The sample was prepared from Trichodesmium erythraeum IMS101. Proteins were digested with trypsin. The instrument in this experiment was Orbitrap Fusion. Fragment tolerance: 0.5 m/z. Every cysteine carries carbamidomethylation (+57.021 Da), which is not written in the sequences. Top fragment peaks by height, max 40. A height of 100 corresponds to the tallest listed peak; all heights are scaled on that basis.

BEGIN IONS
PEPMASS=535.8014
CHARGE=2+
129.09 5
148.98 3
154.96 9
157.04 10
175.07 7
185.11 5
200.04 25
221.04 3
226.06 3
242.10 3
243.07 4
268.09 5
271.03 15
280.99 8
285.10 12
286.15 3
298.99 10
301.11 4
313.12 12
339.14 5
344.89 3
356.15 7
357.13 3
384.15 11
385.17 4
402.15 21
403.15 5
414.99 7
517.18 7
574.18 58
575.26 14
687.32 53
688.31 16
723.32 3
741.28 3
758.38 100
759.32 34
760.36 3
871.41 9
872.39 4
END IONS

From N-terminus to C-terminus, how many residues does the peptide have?
Peptide length = 11 residues.

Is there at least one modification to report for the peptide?
No modifications to list.

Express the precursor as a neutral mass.
1069.588 Da, calculated as (m/z − 1.00728) × 2.

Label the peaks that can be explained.
y1 +R (175.07); y3 +QV (402.15); y4 +D (517.18); y5 +G (574.18); y6 +I (687.32); y7 +A (758.38); y8 +I (871.41); b2 +AG (129.09); b3 +A (200.04); b4 +I (313.12); y1-H2O (157.04); y7-NH3 (741.28); a4 (285.10); a5 (356.15); b5 or y3-H2O (384.15); y3+i (403.15); y5+i (575.26); y6+i (688.31); y7+i (759.32); y8+i (872.39)

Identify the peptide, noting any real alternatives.
AGAIAIGDQVR
Posterior probability: 99%
Other possibilities: none

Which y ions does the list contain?
y1, y3, y4, y5, y6, y7 and y8.